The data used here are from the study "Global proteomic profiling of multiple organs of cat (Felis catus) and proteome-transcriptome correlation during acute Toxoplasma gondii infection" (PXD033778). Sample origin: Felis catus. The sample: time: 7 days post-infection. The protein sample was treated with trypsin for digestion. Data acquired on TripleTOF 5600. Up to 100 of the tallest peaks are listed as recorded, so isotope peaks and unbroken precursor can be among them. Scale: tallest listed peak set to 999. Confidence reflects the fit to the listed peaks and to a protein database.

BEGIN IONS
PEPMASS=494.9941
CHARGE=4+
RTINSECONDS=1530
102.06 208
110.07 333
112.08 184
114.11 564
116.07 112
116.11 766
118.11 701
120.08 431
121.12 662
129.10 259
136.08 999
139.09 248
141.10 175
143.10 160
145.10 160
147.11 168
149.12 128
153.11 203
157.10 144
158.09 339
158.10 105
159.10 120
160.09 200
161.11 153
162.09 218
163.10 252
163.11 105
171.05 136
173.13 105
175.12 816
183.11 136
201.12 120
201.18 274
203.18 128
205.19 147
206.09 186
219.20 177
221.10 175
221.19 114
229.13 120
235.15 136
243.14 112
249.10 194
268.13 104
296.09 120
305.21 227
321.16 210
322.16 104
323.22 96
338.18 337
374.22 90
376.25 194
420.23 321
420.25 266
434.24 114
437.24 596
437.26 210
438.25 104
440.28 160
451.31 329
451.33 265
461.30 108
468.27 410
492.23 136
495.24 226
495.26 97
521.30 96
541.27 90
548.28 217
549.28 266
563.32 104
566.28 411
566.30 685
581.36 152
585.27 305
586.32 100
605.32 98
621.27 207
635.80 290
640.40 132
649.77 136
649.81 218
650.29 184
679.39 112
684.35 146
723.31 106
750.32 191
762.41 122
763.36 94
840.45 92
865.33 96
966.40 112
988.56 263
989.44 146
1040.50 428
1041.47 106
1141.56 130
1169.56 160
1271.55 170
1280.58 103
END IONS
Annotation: 175.12 y1; 338.18 y2; 437.24 y3; 566.30 y4; 679.39 y5; 420.25 b1; 549.28 b2; 762.41 b4; 1040.50 b6; 1169.56 b7; 585.27 b7^2+; 649.81 b8^2+; 321.16 y2-17; 420.23 y3-17; 548.28 y4-18; 1280.58 b8-18; 521.30 a2; 1141.56 a7; 492.23 int. GRYD; 102.06 immonium E; 136.08 immonium Y; 114.11 tag reporter; 116.11 tag reporter; 118.11 tag reporter; 121.12 tag reporter
Peptide matches:
1. (itraq8)-DEGRYDEEIEVYR (confident)
Calculated monoisotopic mass: 1975.9430 Da; Precursor error: +2.2 ppm; Bond coverage: 10 of 12; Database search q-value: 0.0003; Source protein: Transmembrane protein 201 (TMEM201, A0ABI8ALT9); Protein positions: 142-154; Taxon: Felis catus; Observed mass: 1975.947 Da; Residues whose order the peaks leave open: G3-R4, Y5-D6